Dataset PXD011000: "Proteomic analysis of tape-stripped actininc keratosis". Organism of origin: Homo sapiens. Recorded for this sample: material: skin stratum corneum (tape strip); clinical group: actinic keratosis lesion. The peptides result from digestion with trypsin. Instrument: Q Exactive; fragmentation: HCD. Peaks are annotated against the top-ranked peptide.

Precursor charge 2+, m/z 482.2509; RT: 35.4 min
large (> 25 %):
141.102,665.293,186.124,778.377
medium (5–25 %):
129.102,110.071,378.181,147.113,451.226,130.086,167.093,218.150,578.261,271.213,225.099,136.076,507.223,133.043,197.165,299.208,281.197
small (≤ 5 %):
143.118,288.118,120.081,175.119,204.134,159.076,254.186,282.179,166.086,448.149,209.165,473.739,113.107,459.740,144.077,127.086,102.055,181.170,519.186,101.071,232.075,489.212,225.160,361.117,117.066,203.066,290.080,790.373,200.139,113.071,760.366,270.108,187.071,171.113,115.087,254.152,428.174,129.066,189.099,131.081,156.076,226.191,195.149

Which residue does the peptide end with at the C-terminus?
K = lysine.

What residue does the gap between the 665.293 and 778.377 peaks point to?
The interval measures 113.084 and matches leucine or isoleucine (L/I), residue mass 113.084.

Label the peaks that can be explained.
147.113 -> y1 +K; 218.150 -> y2 +A; 378.181 -> y3 +C[Carbamidomethyl]; 507.223 -> y4 +E; 578.261 -> y5 +A; 665.293 -> y6 +S; 778.377 -> y7 +L; 186.124 -> b1 +[Carbamidomethyl]-K; 299.208 -> b2 +L; 129.102 -> y1-H2O; 130.086 -> y1-NH3; 200.139 -> y2-H2O; 489.212 -> y4-H2O; 760.366 -> y7-H2O; 281.197 -> b2-H2O; 282.179 -> b2-NH3; 271.213 -> a2; 473.739 -> prec-NH3++; 131.081 -> internal SA-CO; 159.076 -> internal SA; 232.075 -> internal C[Carbamidomethyl]A; 270.108 -> internal SAE-H2O; 288.118 -> internal SAE; 290.080 -> internal EC[Carbamidomethyl]; 361.117 -> internal AEC[Carbamidomethyl]; 448.149 -> internal SAEC[Carbamidomethyl]; 102.055 -> E immonium; 133.043 -> C(cam) immonium

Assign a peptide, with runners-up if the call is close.
[Carbamidomethyl]-KLSAEC[Carbamidomethyl]AK
ID confidence: good
Competing matches: nothing close

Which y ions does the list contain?
y1, y2, y3, y4, y5, y6 and y7.

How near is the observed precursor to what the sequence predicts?
Calc. m/z 482.2500, error +1.8 ppm.

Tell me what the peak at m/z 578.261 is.
The identity of the m/z 578.261 peak is y5: the last 5 residues (AECAK), charge 1+.